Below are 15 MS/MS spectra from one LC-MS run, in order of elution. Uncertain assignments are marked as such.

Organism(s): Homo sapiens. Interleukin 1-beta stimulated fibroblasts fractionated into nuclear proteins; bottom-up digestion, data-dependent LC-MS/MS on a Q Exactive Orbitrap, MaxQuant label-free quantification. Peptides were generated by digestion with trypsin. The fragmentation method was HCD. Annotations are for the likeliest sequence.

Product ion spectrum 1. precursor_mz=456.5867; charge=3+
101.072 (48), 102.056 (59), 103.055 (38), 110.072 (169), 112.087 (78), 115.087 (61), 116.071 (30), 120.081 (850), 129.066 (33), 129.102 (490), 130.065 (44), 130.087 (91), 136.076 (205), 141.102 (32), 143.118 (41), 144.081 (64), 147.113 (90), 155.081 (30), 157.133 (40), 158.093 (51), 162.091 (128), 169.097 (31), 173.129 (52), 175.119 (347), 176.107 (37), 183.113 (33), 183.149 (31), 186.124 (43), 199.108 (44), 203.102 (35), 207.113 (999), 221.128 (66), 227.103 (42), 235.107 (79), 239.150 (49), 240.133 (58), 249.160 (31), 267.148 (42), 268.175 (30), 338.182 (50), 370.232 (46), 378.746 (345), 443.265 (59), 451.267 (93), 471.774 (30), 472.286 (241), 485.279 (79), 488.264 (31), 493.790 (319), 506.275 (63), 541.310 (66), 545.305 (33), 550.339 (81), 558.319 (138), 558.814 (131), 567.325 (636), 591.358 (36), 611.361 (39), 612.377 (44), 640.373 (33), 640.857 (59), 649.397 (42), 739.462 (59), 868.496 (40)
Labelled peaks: y1+ +R = 175.119, y4+ +PIS = 472.286, y6++ +KR = 378.746, y7++ +E = 443.265, y8++ +T = 493.790, y9++ +F = 567.325, y10++ +F = 640.857, b2+ +SF = 235.107, y1-NH3+ = 158.093, y5-NH3+ = 611.361, y6-NH3+ = 739.462, y6-NH3++ = 370.232, y7-NH3+ = 868.496, y8-NH3++ = 485.279, y9-H2O++ = 558.319, y9-NH3++ = 558.814, a2+ = 207.113, immonium E = 102.056, immonium R-NH3 = 112.087, immonium F = 120.081
Best candidate: SFFTEKRPISR
Match probability: 0.99
Formula: C62H98N18O17
Mass error: +1.9 ppm
Intensity explained: 62%

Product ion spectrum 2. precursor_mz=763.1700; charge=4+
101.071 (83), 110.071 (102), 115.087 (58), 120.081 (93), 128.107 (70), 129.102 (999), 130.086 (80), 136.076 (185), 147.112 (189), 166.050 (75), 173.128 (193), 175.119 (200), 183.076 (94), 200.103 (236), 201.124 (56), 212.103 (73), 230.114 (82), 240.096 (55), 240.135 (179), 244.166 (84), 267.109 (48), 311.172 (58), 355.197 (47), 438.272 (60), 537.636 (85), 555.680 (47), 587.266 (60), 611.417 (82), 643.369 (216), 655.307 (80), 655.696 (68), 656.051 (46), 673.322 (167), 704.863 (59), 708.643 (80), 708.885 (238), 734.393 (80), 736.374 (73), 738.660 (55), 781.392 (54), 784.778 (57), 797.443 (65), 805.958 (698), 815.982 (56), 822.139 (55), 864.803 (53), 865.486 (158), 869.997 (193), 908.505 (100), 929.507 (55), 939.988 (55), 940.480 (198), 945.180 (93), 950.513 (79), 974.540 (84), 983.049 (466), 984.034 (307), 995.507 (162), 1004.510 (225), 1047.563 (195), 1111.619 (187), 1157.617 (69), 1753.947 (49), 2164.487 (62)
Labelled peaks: y1+ +R = 175.119, y5+ = 611.417, y10++ = 643.369, y13++ +PID = 805.958, y13+++ = 537.636, y14++ +K = 869.997, y16++ +PE = 983.049, y16+++ = 655.696, y17++ +E = 1047.563, y18++ +K = 1111.619, y21+++ +EIK = 864.803, y23+++ +QE = 950.513, b2+ +VT = 201.124, b5+ +QEE = 587.266, y13-NH3++ = 797.443, y16-NH3++ = 974.540, b3-H2O+ = 311.172, a2+ = 173.128, KEP internal = 355.197, immonium Q = 101.071
Best candidate: VTQEEIKKEPEKPIDREKTC[Carbamidomethyl]PLLLR
Match probability: 0.90
Formula: C133H229N37O42S
Mass error: -4.3 ppm
Intensity explained: 37%

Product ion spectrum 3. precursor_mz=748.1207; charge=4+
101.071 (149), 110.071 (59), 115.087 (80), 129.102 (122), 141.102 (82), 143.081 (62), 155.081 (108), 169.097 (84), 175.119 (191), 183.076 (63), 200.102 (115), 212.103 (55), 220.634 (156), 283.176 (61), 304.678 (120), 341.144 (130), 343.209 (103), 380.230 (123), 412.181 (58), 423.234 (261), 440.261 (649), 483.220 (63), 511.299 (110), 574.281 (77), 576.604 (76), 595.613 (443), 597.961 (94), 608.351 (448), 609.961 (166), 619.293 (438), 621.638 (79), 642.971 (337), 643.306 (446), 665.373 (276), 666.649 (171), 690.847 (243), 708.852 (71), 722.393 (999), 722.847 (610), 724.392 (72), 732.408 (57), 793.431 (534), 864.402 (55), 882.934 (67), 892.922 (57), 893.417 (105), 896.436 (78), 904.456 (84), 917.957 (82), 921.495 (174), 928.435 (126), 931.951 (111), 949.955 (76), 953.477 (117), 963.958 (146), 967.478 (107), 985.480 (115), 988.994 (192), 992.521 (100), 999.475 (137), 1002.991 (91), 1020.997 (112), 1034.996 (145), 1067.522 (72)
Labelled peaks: y1+ +R = 175.119, y3+ +PA = 343.209, y4+ +P = 440.261, y4++ = 220.634, y5+ +A = 511.299, y6+ +P = 608.351, y6++ = 304.678, y7+ +G = 665.373, y8+ +G = 722.393, y9+ +A = 793.431, y10+ +Q = 921.495, y11+ +A = 992.521, b11++ = 722.847, b14++ +PGE = 864.402, b14+++ = 576.604, b15++ +G = 892.922, b15+++ = 595.613, b16++ +A = 928.435, b16+++ = 619.293, b17++ +A = 963.958, b17+++ = 642.971, b18++ +A = 999.475, b18+++ = 666.649, b19++ +A = 1034.996, y4-NH3+ = 423.234, y10-NH3+ = 904.456, AA-CO internal = 115.087, PA-CO internal = 141.102, AA internal = 143.081, PG internal = 155.081, PA internal = 169.097, AQ internal = 200.102, GGP internal = 212.103, PGEG internal = 341.144, PGEGA internal = 412.181, PGEGAA internal = 483.220, immonium Q = 101.071, immonium H = 110.071, b17+++ M+1 = 643.306, b15++ M+1 = 893.417
Best candidate: [Acetyl]-M[Oxidation]QRPEAWPRPHPGEGAAAAQAGGPAPPAR
Match probability: 0.99
Formula: C129H197N43O38S
Mass error: +0.4 ppm
Intensity explained: 78%

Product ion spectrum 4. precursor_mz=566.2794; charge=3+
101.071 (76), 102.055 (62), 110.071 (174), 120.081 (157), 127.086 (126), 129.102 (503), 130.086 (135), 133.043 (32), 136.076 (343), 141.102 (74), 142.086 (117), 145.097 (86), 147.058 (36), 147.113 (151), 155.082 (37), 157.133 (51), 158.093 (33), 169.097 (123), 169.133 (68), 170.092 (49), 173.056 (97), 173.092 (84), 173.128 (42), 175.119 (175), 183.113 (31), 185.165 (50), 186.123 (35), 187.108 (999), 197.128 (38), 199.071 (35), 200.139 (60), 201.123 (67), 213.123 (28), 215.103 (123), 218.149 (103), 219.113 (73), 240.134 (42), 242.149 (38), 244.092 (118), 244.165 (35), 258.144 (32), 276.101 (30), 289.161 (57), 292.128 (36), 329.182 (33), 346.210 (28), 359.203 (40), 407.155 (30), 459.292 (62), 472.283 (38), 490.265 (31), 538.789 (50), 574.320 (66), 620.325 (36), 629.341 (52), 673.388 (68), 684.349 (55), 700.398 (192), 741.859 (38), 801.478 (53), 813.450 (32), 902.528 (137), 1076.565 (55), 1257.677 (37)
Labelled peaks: y1+ +K = 147.113, y2+ +A = 218.149, y3+ +Q = 346.210, y4+ +L = 459.292, y5+ +D = 574.320, y6+ +V = 673.388, y7+ +K = 801.478, y8+ +T = 902.528, y1-H2O+ = 129.102, y1-NH3+ = 130.086, y2-H2O+ = 200.139, y2-NH3+ = 201.123, y3-NH3+ = 329.182, DGA internal = 244.092, GAY internal = 292.128, DGAY internal = 407.155, immonium Q = 101.071, immonium Y = 136.076
Best candidate: [Carbamyl]-DVDGAYMTKVDLQAK
Match probability: 0.98
Formula: C72H117N19O26S
Mass error: +1.5 ppm
Intensity explained: 35%

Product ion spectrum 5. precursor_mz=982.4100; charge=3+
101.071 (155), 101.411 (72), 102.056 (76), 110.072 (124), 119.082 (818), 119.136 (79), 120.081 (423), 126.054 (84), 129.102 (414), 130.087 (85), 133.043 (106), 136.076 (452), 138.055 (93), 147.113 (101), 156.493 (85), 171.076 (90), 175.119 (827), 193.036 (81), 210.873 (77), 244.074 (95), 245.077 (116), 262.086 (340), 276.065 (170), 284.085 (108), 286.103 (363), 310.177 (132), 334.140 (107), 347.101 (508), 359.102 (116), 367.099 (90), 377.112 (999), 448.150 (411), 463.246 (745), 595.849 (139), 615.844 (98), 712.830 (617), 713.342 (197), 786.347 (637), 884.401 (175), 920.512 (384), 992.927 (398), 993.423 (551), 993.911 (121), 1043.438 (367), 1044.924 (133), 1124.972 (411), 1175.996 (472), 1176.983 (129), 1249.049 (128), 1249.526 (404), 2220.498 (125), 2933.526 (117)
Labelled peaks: y1+ +R = 175.119, y3+ +C[Carbamidomethyl]K = 463.246, y11++ = 712.830, y15++ = 884.401, y17++ +GC[Carbamidomethyl] = 992.927, y18++ +T = 1043.438, y19++ +Y = 1124.972, y21++ +FT = 1249.049, b2+ +TC[Carbamidomethyl] = 262.086, b3+ +D = 377.112, b4+ +A = 448.150, b2-H2O+ = 244.074, b3-H2O+ = 359.102, ED internal = 245.077, C[Carbamidomethyl]D internal = 276.065, DAF internal = 334.140, C[Carbamidomethyl]DA internal = 347.101, immonium E = 102.056, immonium F = 120.081, immonium C(cam) = 133.043, immonium Y = 136.076, y17++ M+1 = 993.423
Best candidate: TC[Carbamidomethyl]DAFTYTGC[Carbamidomethyl]GGNDNNFVSREDC[Carbamidomethyl]KR with an M+1 precursor
Match probability: 0.90
Formula: C118H178N38O45S3
Intensity explained: 58%

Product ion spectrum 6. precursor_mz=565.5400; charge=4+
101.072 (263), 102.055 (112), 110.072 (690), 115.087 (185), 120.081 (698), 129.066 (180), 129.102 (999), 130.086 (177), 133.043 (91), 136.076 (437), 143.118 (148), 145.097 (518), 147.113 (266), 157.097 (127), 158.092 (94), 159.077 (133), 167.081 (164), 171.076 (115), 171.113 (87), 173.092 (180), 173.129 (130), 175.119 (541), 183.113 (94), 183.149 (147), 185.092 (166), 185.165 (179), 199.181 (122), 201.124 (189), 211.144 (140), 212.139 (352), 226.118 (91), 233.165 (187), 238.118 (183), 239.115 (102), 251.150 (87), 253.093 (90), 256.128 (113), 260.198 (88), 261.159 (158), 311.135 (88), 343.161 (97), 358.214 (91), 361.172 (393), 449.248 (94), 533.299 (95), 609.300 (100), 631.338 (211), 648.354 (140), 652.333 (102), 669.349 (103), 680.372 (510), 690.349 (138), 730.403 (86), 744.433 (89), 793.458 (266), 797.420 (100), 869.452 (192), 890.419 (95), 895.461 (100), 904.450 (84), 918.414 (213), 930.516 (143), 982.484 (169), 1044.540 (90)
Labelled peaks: y1+ +R = 175.119, y4+ +ETK = 533.299, y5+ +F = 680.372, y6+ +L = 793.458, y7+ +H = 930.516, y11++ = 690.349, b2+ +TA = 173.092, y1-NH3+ = 158.092, a2+ = 145.097, immonium E = 102.055, immonium H = 110.072, immonium F = 120.081, immonium Y = 136.076
Best candidate: TAN[Deamidated]KDHLVTAYNHLFETKR
Match probability: 0.75
Close rivals: TANKDHLVTAYNHLFETKR with an M+1 precursor (confidence 0.10); TANKDHLVTAYN[Deamidated]HLFETKR (confidence 0.05)

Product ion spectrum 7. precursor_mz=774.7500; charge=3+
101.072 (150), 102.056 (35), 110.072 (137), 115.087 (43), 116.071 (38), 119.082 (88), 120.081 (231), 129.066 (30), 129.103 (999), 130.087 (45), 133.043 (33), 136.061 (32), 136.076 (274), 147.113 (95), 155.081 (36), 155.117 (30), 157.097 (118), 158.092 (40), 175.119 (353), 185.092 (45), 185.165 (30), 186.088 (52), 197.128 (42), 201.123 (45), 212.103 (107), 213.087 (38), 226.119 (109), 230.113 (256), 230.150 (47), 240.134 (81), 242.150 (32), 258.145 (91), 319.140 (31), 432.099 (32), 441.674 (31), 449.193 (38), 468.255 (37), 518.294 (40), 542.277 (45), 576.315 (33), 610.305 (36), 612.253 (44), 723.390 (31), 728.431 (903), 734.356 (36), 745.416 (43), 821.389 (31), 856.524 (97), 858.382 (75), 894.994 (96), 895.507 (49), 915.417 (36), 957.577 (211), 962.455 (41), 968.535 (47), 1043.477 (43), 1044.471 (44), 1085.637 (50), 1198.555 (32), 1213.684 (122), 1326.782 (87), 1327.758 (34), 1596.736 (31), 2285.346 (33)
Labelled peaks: y1+ +R = 175.119, y4+ +TLE = 518.294, y6+ +PL = 728.431, y7+ +K = 856.524, y8+ +T = 957.577, y9+ +Q = 1085.637, y10+ +Q = 1213.684, y11+ +I = 1326.782, y12++ +Y = 745.416, y15++ +GNK = 894.994, y16++ +F = 968.535, b2+ +GV = 157.097, b3+ +T = 258.145, y1-NH3+ = 158.092, b3-H2O+ = 240.134, b11-H2O++ = 610.305, a2+ = 129.103, a3+ = 230.150, VT internal = 201.123, QT-H2O internal = 212.103, QT internal = 230.113, IQ internal = 242.150, FGN internal = 319.140, immonium Q = 101.072, immonium E = 102.056, immonium F = 120.081, immonium Y = 136.076
Best candidate: GVTQ[Deamidated]FGNKYIQQTKPLTLER
Match probability: 0.70
Close rivals: GVTQFGNKYIQQTKPLTLER with an M+1 precursor (confidence 0.25)
The extra dalton could be deamidation or an isotope peak.

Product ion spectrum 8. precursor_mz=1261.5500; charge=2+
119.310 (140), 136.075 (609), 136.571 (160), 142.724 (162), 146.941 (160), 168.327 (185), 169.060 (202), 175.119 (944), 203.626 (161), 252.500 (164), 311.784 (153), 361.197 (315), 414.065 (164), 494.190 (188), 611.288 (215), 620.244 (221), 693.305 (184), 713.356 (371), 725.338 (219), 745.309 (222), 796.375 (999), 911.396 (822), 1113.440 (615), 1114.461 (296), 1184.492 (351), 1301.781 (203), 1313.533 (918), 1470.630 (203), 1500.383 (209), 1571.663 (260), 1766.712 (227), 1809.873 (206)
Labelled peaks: y1+ +R = 175.119, y2+ +W = 361.197, y4+ +SY = 611.288, y5+ +N = 725.338, y6+ +A = 796.375, y7+ +D = 911.396, y9+ +SD = 1113.440, y10+ +A = 1184.492, y11+ +E = 1313.533, immonium Y = 136.075
Best candidate: YGSGSGQQSVTGVEASDDANSYWR with an M+1 precursor
Match probability: 0.90
Formula: C105H153N31O42
Intensity explained: 58%

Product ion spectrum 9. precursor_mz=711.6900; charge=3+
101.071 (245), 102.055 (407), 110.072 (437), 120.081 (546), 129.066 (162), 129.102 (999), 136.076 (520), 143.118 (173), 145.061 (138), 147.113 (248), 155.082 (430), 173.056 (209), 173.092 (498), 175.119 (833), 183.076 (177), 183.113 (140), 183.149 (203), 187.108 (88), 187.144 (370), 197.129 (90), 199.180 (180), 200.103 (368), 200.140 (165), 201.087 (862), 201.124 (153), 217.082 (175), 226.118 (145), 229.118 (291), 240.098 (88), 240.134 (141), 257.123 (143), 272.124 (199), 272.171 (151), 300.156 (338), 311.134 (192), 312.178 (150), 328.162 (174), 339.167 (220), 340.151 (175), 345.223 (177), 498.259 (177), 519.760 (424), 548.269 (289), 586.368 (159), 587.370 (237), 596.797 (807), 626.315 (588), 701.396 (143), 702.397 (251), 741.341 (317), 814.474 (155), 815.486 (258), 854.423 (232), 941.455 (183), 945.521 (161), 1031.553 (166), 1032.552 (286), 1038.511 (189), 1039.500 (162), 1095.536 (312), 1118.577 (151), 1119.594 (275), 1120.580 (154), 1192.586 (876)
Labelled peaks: y1+ +R = 175.119, y2+ +H = 312.178, y3+ +W = 498.259, y4+ +Q = 626.315, y5+ +D = 741.341, y6+ +L = 854.423, y7+ +S = 941.455, y8+ +P = 1038.511, y8++ = 519.760, y9+ +G = 1095.536, y9++ = 548.269, y10+ +P = 1192.586, y10++ = 596.797, b2+ +AE = 201.087, b3+ +A = 272.124, b2-H2O+ = 183.076, a2+ = 173.092, PG internal = 155.082, SL-H2O internal = 183.113, AQ internal = 200.103, SL internal = 201.124, VE internal = 229.118, QQ internal = 257.123, VEA internal = 300.156, AQQ internal = 328.162, PGPS internal = 339.167, immonium Q = 101.071, immonium E = 102.055, immonium H = 110.072
Best candidate: AEAQQVEALPGPSLDQWHR with an M+1 precursor
Match probability: 0.90
Formula: C93H142N28O30
Intensity explained: 57%

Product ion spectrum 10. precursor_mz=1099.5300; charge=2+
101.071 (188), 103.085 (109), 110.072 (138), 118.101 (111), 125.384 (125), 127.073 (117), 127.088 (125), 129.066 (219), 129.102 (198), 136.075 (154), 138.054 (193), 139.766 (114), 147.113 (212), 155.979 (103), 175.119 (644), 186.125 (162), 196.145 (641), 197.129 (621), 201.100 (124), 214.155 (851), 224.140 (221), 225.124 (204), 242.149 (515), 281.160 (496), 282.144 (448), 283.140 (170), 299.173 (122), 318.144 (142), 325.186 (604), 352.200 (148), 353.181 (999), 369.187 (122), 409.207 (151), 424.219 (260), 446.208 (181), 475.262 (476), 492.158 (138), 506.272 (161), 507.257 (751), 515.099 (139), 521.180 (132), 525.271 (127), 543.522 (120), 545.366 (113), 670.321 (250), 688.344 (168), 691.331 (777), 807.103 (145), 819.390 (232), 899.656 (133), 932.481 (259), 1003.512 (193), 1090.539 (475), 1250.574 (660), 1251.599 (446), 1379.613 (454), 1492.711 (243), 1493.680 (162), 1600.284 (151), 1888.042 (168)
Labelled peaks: y1+ +R = 175.119, y4+ +NSV = 475.262, y6+ +SE = 691.331, y7+ +Q = 819.390, y8+ +L = 932.481, y9+ +A = 1003.512, y10+ +S = 1090.539, y11+ +C[Carbamidomethyl] = 1250.574, y12+ +E = 1379.613, y13+ +I = 1492.711, b2+ +QI = 242.149, b3+ +G = 299.173, b2-H2O+ = 224.140, b2-NH3+ = 225.124, b3-H2O+ = 281.160, b3-NH3+ = 282.144, b4-H2O+ = 352.200, b4-NH3+ = 353.181, b5-NH3+ = 424.219, b6-NH3+ = 525.271, b7-NH3+ = 688.344, a1+ = 101.071, a2+ = 214.155, GA internal = 129.066, immonium Y = 136.075
Best candidate: QIGAATYIEC[Carbamidomethyl]SALQSENSVR with an M+1 precursor
Match probability: 0.90
Formula: C91H149N27O34S
Intensity explained: 56%

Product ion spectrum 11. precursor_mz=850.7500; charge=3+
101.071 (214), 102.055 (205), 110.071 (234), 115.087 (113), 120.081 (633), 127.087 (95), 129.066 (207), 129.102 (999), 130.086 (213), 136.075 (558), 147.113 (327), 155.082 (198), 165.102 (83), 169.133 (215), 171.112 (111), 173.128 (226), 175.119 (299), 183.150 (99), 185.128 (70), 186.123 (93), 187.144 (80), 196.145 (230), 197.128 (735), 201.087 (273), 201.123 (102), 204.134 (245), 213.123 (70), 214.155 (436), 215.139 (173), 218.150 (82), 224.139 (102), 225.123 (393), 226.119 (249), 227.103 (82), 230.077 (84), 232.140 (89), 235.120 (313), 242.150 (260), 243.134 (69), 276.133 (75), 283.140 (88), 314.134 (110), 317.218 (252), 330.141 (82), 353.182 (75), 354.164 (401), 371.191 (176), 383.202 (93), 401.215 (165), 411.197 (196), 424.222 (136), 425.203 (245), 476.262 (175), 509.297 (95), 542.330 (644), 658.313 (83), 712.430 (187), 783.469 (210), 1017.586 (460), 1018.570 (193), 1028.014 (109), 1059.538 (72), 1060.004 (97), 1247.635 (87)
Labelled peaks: y1+ +K = 147.113, y2+ +G = 204.134, y3+ +L = 317.218, y5+ +PQ = 542.330, y7+ +GL = 712.430, y8+ +A = 783.469, y10+ +PH = 1017.586, y10++ = 509.297, y12+ +DD = 1247.635, b2+ +QL = 242.150, b3+ +E = 371.191, y1-H2O+ = 129.102, y1-NH3+ = 130.086, y2-H2O+ = 186.123, b2-H2O+ = 224.139, b2-NH3+ = 225.123, b3-H2O+ = 353.182, b3-NH3+ = 354.164, b4-H2O+ = 424.222, b4-NH3+ = 425.203, a1+ = 101.071, a2+ = 214.155, AG internal = 129.066, GL internal = 171.112, AL internal = 185.128, EA internal = 201.087, LE-CO internal = 215.139, PQ internal = 226.119, ND internal = 230.077, PH internal = 235.120, LE internal = 243.134, FQ internal = 276.133, PHAGL internal = 476.262, immonium E = 102.055, immonium H = 110.071, immonium F = 120.081
Best candidate: QLEALENDNFQDDPHAGLPQLGK with an M+1 precursor
Match probability: 0.90
Formula: C110H169N31O39
Intensity explained: 66%

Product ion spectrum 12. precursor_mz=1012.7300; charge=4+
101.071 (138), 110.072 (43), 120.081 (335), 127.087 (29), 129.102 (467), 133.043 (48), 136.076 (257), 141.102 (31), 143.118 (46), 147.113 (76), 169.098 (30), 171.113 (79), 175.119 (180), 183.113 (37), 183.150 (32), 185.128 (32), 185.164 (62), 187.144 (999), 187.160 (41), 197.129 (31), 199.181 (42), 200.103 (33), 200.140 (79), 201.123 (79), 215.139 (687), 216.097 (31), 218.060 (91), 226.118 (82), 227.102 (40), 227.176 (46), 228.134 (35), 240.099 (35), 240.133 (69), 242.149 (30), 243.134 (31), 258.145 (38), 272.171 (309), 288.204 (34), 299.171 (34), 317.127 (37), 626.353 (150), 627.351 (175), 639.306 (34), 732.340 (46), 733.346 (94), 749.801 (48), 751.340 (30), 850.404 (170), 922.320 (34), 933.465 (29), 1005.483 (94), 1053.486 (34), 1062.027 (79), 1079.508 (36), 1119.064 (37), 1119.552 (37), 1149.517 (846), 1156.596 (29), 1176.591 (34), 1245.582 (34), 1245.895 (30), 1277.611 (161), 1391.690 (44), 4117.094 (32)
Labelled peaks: y1+ +R = 175.119, y2+ +P = 272.171, y8+ = 850.404, y11+ +PSD = 1149.517, y12+ +K = 1277.611, y12++ = 639.306, y19++ = 1005.483, y20++ +L = 1062.027, b2+ +TL = 215.139, b2-H2O+ = 197.129, a2+ = 187.144, LG-CO internal = 143.118, LG internal = 171.113, IL-CO internal = 199.181, AQ internal = 200.103, GSA internal = 216.097, GC[Carbamidomethyl] internal = 218.060, EP internal = 227.102, IL internal = 227.176, LGS-H2O internal = 240.133, LGS internal = 258.145, VGC[Carbamidomethyl] internal = 317.127, immonium Q = 101.071, immonium F = 120.081, immonium C(cam) = 133.043
Best candidate: TLVGC[Carbamidomethyl]FLC[Carbamidomethyl]TDRDC[Carbamidomethyl]NVILGSAQEFLKPSDSFSAGEPR with an M+1 precursor
Match probability: 0.55
Close rivals: TLVGC[Carbamidomethyl]FLC[Carbamidomethyl]TDRDC[Carbamidomethyl]N[Deamidated]VILGSAQEFLKPSDSFSAGEPR (confidence 0.35)

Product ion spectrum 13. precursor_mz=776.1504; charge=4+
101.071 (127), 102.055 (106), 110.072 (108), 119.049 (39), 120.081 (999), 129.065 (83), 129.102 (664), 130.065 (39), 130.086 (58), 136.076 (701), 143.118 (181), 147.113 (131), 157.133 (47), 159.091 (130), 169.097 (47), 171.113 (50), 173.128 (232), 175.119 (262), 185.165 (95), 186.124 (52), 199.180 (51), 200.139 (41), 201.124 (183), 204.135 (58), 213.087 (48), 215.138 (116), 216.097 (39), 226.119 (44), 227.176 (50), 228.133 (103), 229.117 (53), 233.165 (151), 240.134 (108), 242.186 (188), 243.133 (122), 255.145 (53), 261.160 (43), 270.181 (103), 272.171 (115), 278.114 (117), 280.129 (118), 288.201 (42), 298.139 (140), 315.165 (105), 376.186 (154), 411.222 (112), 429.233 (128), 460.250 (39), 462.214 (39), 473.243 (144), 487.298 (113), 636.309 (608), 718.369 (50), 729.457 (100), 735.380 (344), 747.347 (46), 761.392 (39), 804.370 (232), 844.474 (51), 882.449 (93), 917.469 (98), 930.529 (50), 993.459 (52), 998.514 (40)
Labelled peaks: y1+ +R = 175.119, y2+ +P = 272.171, y4+ +NS = 473.243, y5+ +Y = 636.309, y6+ +V = 735.380, y7+ +F = 882.449, b2+ +IF = 261.160, b3+ +D = 376.186, y2-NH3+ = 255.145, a2+ = 233.165, GK internal = 186.124, LL-CO internal = 199.180, DI-CO internal = 201.124, EL-CO internal = 215.138, LL internal = 227.176, DI internal = 229.117, IK internal = 242.186, EL internal = 243.133, YN internal = 278.114, immonium Q = 101.071, immonium E = 102.055, immonium F = 120.081, immonium Y = 136.076, immonium W = 159.091
Best candidate: IFDIKDGKLLWEQELYNNFVYNSPR
Match probability: 0.90
Formula: C145H213N35O41
Mass error: +2.1 ppm
Intensity explained: 56%

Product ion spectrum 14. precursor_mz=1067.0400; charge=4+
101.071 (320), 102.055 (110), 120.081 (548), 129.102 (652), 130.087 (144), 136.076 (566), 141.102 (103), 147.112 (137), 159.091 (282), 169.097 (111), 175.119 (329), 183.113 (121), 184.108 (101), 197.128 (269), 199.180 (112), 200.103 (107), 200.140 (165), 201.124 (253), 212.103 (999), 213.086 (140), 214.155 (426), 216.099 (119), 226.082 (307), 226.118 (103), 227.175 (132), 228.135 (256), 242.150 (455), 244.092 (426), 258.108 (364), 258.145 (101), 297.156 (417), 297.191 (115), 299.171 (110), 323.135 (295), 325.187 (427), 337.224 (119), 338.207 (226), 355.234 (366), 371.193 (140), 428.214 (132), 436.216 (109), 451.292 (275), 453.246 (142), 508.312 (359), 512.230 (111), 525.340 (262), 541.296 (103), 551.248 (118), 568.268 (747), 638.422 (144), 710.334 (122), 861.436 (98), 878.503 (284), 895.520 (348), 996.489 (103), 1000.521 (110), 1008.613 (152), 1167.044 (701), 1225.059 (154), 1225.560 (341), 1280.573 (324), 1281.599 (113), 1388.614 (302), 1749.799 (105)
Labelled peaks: y1+ +K = 147.112, y9+ = 1225.560, y10+ +Y = 1388.614, y19++ = 1167.044, b2+ +QI = 242.150, b3+ +L = 355.234, b5+ +LG = 525.340, b6+ +I = 638.422, b8+ +QE = 895.520, b9+ +L = 1008.613, y1-H2O+ = 129.102, y1-NH3+ = 130.087, y2-H2O+ = 258.145, b3-H2O+ = 337.224, b3-NH3+ = 338.207, b4-NH3+ = 451.292, b5-NH3+ = 508.312, b8-NH3+ = 878.503, a1+ = 101.071, a2+ = 214.155, PA-CO internal = 141.102, PA internal = 169.097, PN-CO internal = 184.108, IL-CO internal = 199.180, AQ internal = 200.103, LN-CO internal = 200.140, PN internal = 212.103, DP internal = 213.086, NE-CO internal = 216.099, NE-H2O internal = 226.082, IL internal = 227.175, LN internal = 228.135, NE internal = 244.092, QE internal = 258.108, PAQ internal = 297.156, GIQ internal = 299.171, PNI internal = 325.187, IQE internal = 371.193, GIQE internal = 428.214, PNIQ internal = 453.246, PNIQD internal = 568.268, immonium E = 102.055, immonium Y = 136.076
Best candidate: QILLGIQELLNEPNIQDPAQAEAYTIYC[Carbamidomethyl]QNRVEYEK with an M+1 precursor
Match probability: 0.85
Formula: C188H295N49O62S
Intensity explained: 76%

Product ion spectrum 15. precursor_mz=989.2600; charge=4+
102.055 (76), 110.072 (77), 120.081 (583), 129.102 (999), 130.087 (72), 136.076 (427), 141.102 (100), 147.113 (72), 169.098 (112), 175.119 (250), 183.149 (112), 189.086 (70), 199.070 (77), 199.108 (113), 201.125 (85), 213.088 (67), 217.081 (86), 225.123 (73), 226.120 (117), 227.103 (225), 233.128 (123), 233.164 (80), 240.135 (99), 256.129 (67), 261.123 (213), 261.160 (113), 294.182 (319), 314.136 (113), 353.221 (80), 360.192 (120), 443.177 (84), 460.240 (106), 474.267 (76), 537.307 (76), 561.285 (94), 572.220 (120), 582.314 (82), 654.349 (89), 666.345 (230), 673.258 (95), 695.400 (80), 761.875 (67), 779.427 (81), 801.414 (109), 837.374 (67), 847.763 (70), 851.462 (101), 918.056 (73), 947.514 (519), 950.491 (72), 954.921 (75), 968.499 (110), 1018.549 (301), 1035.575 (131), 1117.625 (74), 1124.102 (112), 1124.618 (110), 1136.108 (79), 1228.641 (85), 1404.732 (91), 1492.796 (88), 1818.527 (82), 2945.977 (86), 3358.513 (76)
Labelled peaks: y1+ +K = 147.113, y2+ +F = 294.182, y4+ +KD = 537.307, y5+ +E = 666.345, y6+ +I = 779.427, y8+ +PA = 947.514, y8++ = 474.267, y9+ +A = 1018.549, y10+ +V = 1117.625, y13+ +SEA = 1404.732, y18++ = 968.499, y21++ +PLT = 1124.102, b7+ = 851.462, b9+ +LA = 1035.575, y1-H2O+ = 129.102, y1-NH3+ = 130.087, b17-H2O++ = 950.491, APA internal = 240.135, PES internal = 314.136, PYV internal = 360.192, PESE internal = 443.177, PESEE internal = 572.220, immonium E = 102.055, immonium F = 120.081, immonium Y = 136.076
Best candidate: LKPYVSYLAPESEETPLTAAQ[Deamidated]LFSEAVAPAIEKDFK
Match probability: 0.90
Formula: C183H281N39O58
Mass error: -3.3 ppm
Intensity explained: 57%